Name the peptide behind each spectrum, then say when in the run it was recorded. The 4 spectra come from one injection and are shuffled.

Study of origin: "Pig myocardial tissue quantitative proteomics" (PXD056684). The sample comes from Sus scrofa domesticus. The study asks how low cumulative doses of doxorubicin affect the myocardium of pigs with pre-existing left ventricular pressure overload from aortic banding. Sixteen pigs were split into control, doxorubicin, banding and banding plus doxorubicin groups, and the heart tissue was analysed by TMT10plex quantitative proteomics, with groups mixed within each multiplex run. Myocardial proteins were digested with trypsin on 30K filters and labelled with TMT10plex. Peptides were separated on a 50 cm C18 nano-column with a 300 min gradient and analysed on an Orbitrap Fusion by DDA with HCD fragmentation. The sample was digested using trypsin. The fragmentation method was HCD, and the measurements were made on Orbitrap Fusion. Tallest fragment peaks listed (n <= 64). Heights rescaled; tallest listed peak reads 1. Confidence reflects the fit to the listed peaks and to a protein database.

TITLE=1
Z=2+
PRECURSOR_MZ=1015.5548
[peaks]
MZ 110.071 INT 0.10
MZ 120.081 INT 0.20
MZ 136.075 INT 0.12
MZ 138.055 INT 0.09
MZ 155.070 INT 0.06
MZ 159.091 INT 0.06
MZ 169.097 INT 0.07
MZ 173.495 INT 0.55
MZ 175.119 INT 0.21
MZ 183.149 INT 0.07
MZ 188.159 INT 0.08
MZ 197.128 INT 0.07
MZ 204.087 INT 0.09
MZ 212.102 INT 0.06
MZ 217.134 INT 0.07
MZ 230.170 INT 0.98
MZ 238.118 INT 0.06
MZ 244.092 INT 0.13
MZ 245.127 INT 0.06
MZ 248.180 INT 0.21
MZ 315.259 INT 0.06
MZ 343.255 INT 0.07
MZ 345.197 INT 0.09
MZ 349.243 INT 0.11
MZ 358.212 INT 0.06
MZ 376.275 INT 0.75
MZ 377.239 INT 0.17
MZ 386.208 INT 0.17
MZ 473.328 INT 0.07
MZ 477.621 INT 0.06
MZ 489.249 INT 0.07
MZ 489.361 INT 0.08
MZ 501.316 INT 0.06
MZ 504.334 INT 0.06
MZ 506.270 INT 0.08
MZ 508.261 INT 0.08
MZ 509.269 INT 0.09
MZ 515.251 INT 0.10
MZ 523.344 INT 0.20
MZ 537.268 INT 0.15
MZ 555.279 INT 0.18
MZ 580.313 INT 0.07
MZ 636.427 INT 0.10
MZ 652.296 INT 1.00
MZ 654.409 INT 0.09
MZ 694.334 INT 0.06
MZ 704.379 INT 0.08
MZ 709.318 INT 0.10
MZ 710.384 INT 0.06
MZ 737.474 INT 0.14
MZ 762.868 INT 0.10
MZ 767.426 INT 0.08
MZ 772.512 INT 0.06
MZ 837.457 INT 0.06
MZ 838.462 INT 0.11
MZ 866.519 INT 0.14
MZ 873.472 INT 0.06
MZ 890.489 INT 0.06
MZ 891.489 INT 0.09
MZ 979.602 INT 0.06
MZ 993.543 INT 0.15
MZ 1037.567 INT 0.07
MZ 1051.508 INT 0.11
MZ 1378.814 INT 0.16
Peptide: [+229.1629]-FC[+57.0215]N[+0.9840]GLTQIETLFK[+229.1629]
Certainty: 0.99
Next best: n/a
Assigned peaks: 120.081 (imm. F) | 230.170 (whole tag) | 349.243 (a1) | 376.275 (y1) | 377.239 (b1) | 509.269 (a2) | 523.344 (y2) | 537.268 (b2) | 636.427 (y3) | 652.296 (b3) | 709.318 (b4) | 737.474 (y4) | 866.519 (y5) | 979.602 (y6) | 1051.508 (b7) | 1378.814 (y10)
tR = 278.7 min

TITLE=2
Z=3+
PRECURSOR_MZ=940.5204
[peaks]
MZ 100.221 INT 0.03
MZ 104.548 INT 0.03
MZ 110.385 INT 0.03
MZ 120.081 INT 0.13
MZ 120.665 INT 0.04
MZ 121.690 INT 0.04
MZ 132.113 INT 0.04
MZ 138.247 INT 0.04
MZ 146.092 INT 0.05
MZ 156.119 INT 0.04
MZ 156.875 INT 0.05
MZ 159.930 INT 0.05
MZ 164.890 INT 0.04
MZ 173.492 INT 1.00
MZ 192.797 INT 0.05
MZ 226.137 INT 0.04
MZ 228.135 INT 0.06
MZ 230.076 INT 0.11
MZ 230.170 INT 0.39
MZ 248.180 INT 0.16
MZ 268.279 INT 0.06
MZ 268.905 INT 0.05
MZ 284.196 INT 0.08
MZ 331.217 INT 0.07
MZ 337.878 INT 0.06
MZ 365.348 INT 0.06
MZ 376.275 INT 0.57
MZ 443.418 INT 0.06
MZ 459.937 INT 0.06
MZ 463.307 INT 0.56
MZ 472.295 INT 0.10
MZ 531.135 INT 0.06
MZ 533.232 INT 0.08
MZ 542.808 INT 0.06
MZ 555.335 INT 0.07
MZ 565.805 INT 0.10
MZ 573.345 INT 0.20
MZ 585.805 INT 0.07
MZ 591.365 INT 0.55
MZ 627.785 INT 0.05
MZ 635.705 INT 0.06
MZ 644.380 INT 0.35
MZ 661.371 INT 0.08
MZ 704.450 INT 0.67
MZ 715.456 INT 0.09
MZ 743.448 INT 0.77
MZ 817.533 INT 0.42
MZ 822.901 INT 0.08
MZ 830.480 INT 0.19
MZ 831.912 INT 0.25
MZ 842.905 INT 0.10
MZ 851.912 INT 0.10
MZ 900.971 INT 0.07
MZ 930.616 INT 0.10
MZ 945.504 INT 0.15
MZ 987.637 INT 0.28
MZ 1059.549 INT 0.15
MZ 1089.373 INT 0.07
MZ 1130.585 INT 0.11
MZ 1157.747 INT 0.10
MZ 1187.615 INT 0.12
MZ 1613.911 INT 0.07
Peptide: [+229.1629]-ELTAVSN[+0.9840]NAGVDNFGLGLLLQSK[+229.1629]
Certainty: 0.95
Next best: n/a
Assigned peaks: 120.081 (imm. F) | 228.135 (int(AGV)) | 230.076 (int(N[+0.9840]N)) | 230.170 (whole tag) | 284.196 (int(LGL)) | 331.217 (a1) | 376.275 (y1) | 463.307 (y2) | 472.295 (b2) | 555.335 (b3-H2O) | 573.345 (b3) | 591.365 (y3) | 644.380 (b4) | 704.450 (y4) | 715.456 (a5) | 743.448 (b5) | 817.533 (y5) | 830.480 (b6) | 930.616 (y6) | 945.504 (b7) | 987.637 (y7) | 1059.549 (b8) | 1130.585 (b9) | 1157.747 (y9) | 1187.615 (b10)
tR = 283.2 min

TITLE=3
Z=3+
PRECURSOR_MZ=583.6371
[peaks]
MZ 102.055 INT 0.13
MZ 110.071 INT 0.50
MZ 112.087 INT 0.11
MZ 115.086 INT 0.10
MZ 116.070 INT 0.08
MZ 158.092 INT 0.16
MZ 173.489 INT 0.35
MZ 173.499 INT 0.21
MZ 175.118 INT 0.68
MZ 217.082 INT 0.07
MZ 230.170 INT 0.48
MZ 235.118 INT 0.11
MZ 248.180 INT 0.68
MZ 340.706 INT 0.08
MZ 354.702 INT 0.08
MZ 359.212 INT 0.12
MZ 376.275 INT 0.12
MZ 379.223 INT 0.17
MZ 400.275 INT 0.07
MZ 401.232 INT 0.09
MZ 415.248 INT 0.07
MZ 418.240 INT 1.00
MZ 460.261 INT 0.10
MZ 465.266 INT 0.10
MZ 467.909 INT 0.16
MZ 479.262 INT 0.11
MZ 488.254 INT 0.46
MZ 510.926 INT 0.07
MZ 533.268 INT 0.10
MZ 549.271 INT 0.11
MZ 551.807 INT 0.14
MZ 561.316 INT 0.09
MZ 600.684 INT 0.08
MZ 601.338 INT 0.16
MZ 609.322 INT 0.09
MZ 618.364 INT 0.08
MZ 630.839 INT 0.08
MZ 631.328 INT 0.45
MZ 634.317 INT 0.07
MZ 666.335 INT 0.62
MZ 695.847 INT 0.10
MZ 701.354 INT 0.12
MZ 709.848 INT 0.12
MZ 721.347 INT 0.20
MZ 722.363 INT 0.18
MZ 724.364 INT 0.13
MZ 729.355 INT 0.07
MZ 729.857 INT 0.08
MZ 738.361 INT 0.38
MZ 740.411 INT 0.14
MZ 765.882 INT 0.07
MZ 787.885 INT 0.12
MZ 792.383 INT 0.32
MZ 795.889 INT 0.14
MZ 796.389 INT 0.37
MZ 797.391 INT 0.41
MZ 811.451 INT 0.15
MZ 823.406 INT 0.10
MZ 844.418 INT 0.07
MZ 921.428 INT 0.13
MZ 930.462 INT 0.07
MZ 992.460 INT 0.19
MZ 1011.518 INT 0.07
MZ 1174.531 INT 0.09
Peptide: [+229.1629]-EELRAEASTN[+0.9840]SGVR
Certainty: 0.99
Next best: n/a
Assigned peaks: 102.055 (imm. E) | 112.087 (imm. R-NH3) | 158.092 (y1-NH3) | 175.118 (y1) | 217.082 (int(TN[+0.9840])) | 230.170 (whole tag) | 359.212 (b1) | 379.223 (b4^2) | 418.240 (y4) | 460.261 (a2) | 479.262 (b6^2) | 488.254 (b2) | 533.268 (y5) | 601.338 (b3) | 631.328 (y12^2) | 634.317 (y6) | 666.335 (b10^2) | 695.847 (y13^2) | 709.848 (b11^2) | 721.347 (y7) | 729.355 (b12-H2O^2) | 729.857 (b12-H2O^2 isotope) | 738.361 (b12^2) | 740.411 (b4-NH3) | 792.383 (y8) | 811.451 (b5-NH3) | 921.428 (y9) | 992.460 (y10)
tR = 24.8 min

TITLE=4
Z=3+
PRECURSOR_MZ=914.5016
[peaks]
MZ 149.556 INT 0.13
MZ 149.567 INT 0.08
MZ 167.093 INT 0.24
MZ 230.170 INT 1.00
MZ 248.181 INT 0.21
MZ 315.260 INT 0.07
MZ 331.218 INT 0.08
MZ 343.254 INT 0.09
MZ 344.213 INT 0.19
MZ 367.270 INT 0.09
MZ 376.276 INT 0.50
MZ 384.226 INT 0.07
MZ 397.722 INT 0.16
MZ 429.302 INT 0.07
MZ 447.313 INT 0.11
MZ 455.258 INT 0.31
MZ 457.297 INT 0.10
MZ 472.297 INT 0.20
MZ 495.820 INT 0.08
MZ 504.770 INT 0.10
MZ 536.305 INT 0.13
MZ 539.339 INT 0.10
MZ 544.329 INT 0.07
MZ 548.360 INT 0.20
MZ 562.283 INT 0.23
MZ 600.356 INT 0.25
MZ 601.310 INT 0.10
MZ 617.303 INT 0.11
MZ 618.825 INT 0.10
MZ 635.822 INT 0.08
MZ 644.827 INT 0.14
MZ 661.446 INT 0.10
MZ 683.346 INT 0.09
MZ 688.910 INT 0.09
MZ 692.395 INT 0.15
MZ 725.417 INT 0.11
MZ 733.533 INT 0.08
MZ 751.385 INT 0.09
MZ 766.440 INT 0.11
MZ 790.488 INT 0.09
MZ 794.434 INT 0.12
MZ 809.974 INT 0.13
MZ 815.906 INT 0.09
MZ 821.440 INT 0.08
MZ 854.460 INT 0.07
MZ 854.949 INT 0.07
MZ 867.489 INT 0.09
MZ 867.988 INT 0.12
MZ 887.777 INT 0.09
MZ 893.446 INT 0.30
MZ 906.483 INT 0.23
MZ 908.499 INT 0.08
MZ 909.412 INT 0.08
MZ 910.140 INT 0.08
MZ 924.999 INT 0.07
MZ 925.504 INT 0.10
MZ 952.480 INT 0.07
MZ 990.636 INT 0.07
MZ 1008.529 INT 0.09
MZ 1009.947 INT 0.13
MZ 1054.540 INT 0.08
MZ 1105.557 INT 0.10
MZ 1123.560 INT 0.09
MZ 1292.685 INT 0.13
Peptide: [+229.1629]-LEQH[+57.0215]VDDLEGSLEQEK[+229.1629]K[+229.1629]
Certainty: 0.90
Next best: n/a
Assigned peaks: 230.170 (whole tag) | 315.260 (a1) | 343.254 (b1) | 367.270 (y2^2) | 376.276 (y1) | 397.722 (b4^2) | 472.297 (b2) | 495.820 (y4^2) | 504.770 (b6^2) | 562.283 (b7^2) | 600.356 (b3) | 618.825 (b8^2) | 683.346 (b9^2) | 688.910 (y8^2) | 733.533 (y2) | 766.440 (a4) | 794.434 (b4) | 809.974 (y10^2) | 867.489 (y11^2) | 867.988 (y11^2 isotope) | 908.499 (prec-H2O^3) | 924.999 (y12^2) | 925.504 (y12^2 isotope) | 990.636 (y4) | 1008.529 (b6) | 1105.557 (b7-H2O) | 1123.560 (b7)
tR = 98.6 min